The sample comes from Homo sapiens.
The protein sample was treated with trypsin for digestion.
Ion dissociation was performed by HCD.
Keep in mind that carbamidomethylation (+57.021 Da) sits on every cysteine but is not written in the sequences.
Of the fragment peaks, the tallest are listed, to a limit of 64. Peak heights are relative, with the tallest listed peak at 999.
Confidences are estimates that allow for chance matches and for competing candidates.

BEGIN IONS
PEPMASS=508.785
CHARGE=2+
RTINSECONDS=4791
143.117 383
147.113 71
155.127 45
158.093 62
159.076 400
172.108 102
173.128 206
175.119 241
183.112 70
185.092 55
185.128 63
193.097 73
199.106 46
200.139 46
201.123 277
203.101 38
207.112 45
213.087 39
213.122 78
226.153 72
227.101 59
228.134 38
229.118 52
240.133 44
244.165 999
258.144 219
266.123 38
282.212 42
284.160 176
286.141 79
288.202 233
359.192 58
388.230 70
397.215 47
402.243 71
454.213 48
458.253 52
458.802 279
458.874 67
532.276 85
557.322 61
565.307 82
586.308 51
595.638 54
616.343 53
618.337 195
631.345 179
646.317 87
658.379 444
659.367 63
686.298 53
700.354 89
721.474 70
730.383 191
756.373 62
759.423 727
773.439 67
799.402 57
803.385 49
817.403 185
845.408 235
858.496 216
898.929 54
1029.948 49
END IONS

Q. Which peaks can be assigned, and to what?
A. 147.113 = y1; 159.076 = b2; 226.153 = y2-H2O; 240.133 = b3-H2O; 244.165 = y2; 258.144 = b3; 359.192 = b4; 458.253 = y4; 557.322 = y5; 658.379 = b7; 756.373 = b8-NH3; 759.423 = y7; 858.496 = y8

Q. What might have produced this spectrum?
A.
1. SAVTTVVN[+0.9840]PK [0.99]